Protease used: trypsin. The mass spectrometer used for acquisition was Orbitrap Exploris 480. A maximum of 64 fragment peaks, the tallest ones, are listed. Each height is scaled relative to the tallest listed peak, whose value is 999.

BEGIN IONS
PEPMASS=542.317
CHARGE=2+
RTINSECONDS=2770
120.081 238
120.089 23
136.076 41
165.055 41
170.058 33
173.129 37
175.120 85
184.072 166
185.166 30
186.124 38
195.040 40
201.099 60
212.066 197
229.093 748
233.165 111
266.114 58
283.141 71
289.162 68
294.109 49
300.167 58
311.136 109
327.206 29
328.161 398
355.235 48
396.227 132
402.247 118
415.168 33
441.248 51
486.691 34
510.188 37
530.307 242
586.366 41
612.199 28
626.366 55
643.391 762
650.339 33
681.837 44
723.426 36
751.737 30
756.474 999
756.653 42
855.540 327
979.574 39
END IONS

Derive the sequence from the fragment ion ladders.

Precursor m/z 542.317 at 2+ works out to 1082.619 Da neutral mass.

y ladder (C-terminus first), start = water + proton (19.018):
y1 175.120: +156.102 = R
y2 289.162: +114.042 = N
y3 402.247: +113.085 = L/I
y4 530.307: +128.060 = Q
y5 643.391: +113.084 = L/I
y6 756.474: +113.083 = L/I
y7 855.540: +99.066 = V
Going from the last y ion to the whole peptide (MH+): 228.09 = a gap that fits M + P, or N + N (order open)

b ladder from the N-terminus, baseline proton = 1.007:
b2 229.093: +228.086 = a gap that fits M + P, or N + N (order open)
b3 328.161: +99.068 = V
b4 441.248: +113.087 = L/I

Sequence with mass gaps: [228.086]VLLQLNR. Mass does not tell L from I, so L stands for either.

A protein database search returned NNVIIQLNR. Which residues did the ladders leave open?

NN accounts for the 228.086 gap (calc. 228.086).
The whole peptide comes to 1082.620 Da, against 1082.619 measured.

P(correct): 0.99
Peak annotations:
y_1 175.120
y_2 289.162
y_3 402.247
y_4 530.307
y_5 643.391
y_6 756.474
y_7 855.540
b_2 229.093
b_3 328.161
b_4 441.248
y_5-NH3 626.366
b_2-NH3 212.066
b_3-NH3 311.136
a_2 201.099
a_3 300.167
internal NVI 327.206
internal IIQ 355.235